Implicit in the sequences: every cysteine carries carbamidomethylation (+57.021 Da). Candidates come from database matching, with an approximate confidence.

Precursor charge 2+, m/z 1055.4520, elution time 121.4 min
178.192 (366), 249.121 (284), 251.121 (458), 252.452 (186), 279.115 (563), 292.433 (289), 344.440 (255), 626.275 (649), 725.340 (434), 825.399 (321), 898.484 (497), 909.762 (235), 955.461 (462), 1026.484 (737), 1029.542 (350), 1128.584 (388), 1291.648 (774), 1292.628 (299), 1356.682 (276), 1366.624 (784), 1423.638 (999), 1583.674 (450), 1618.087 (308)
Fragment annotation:
626.275 y5
725.340 y6
955.461 y8
1026.484 y9
1366.624 y12
1423.638 y13
1583.674 y14
279.115 b2
251.121 a2
Top hit: MFFTCGPNEAMVVSGFCR - probable
Mods: only the fixed ones
Elemental formula: C91H136N24O26S4
Theoretical neutral mass: 2108.8940 Da
Precursor mass error: -2.2 ppm
Share of listed intensity explained: 53%
Cleavages seen: 8 of 17
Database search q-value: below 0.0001
Species: Homo sapiens
Residues whose order the peaks leave open: M1-F2, F3-T4, P7-E9, M11-V12, S14-R18

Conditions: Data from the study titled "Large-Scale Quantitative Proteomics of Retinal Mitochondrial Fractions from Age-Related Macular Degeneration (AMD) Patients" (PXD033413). The sample analysed here came from Homo sapiens. The sample: material: retinal pigment epithelium, organelle-enriched fraction; clinical group: no AMD (Minnesota Grading System stage 1). The proteins had been digested by trypsin. Spectra from Orbitrap Fusion Lumos.